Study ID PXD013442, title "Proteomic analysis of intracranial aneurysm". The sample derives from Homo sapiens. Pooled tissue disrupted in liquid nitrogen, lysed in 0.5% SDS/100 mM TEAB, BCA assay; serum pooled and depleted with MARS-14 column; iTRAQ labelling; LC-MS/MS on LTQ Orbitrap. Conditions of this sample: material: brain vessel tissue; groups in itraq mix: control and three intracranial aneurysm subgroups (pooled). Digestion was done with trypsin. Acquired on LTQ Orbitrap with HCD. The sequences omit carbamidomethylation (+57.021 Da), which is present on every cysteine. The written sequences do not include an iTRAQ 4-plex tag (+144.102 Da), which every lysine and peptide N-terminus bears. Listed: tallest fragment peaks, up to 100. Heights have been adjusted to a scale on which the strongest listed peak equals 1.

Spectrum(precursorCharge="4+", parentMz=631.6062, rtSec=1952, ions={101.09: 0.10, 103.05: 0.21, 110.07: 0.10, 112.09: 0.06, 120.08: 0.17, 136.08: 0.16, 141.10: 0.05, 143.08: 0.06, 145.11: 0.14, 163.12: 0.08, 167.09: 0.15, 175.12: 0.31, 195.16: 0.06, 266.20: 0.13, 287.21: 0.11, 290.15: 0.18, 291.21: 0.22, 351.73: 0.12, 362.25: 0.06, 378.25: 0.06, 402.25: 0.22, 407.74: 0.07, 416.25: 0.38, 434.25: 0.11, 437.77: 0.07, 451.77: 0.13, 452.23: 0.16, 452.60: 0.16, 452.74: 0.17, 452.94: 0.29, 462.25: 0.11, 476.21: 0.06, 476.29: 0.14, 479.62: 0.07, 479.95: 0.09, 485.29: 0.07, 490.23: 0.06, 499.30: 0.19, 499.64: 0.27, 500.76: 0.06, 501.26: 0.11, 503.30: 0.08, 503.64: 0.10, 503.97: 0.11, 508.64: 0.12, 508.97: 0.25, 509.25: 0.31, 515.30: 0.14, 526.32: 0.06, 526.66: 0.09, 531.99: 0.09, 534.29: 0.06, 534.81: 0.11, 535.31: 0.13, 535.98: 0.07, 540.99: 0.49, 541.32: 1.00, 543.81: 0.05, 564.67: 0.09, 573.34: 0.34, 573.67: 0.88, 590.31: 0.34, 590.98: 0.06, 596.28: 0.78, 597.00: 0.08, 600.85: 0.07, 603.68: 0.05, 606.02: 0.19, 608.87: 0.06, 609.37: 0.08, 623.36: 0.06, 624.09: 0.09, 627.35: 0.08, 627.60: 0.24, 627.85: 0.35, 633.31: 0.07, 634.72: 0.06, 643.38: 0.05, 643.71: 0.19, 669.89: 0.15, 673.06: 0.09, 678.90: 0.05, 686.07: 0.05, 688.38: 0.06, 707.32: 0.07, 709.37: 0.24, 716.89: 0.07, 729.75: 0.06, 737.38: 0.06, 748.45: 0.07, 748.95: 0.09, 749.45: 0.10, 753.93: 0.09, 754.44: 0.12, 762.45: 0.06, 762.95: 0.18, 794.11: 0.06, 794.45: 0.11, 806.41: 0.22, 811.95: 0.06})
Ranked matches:
#1 KREEAPSLRPAPPPISGGGYR - 99%
Theoretical neutral mass: 2522.3961 Da
Intensity explained: 33%
What each peak is: 112.09 -> R-NH3 immonium | 136.08 -> Y immonium | 145.11 -> cleaved tag | 175.12 -> y1 | 287.21 -> b2++ | 351.73 -> b3++ | 407.74 -> b4-NH3++ | 416.25 -> b4++ | 451.77 -> b5++ | 452.60 -> b9+++ | 500.76 -> y10++ | 508.64 -> b11+++ | 509.25 -> y5 | 534.81 -> b7-H2O++ | 535.31 -> b7-H2O++ M+1 | 540.99 -> b12+++ | 543.81 -> b7++ | 573.34 -> b13+++ | 596.28 -> y6 | 627.35 -> prec-NH3++++ | 643.38 -> b15+++ | 669.89 -> b9-NH3++ | 709.37 -> y7 | 753.93 -> b11-NH3++ | 754.44 -> b11-NH3++ M+1 | 762.45 -> b11++ | 806.41 -> y8